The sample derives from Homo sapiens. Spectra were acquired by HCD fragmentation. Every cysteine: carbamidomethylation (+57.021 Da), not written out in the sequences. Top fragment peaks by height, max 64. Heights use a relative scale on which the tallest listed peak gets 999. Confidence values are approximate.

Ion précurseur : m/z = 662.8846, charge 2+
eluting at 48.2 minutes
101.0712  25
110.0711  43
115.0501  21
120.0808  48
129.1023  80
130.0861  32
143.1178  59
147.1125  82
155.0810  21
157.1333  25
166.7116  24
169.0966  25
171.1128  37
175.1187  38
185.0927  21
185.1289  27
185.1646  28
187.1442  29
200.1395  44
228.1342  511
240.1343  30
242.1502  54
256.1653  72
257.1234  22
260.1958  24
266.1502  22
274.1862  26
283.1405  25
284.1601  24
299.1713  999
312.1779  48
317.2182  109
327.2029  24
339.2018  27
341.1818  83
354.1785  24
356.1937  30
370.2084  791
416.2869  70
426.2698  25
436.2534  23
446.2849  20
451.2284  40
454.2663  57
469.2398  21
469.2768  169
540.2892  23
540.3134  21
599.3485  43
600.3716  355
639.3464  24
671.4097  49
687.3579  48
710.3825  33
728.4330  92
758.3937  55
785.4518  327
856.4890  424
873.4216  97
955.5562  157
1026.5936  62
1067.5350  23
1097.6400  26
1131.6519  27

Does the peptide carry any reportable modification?
Yes. The peptide carries the following: carbamylation on the N-terminus.

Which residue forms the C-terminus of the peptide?
K, that is, lysine.

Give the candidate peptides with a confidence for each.
[Carbamyl]-ALAAVAGGAPSVGIK [0.99]

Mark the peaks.
147.1125 y1, 260.1958 y2, 317.2182 y3, 416.2869 y4, 600.3716 y6, 671.4097 y7, 728.4330 y8, 785.4518 y9, 856.4890 y10, 955.5562 y11, 1026.5936 y12, 1097.6400 y13, 115.0501 b1, 228.1342 b2, 299.1713 b3, 370.2084 b4, 469.2768 b5, 540.3134 b6, 129.1023 y1-H2O, 130.0861 y1-NH3, 327.2029 y7-H2O++, 200.1395 a2, 143.1178 AV-CO internal, 157.1333 LA-CO internal, 169.0966 AP internal, 171.1128 AV internal, 185.0927 PS internal, 185.1289 LA internal, 242.1502 AAV internal, 256.1653 LAA internal, 257.1234 AGGA internal, 266.1502 PSV-H2O internal, 283.1405 GGAP internal, 284.1601 PSV internal, 341.1818 PSVG internal, 454.2663 PSVGI internal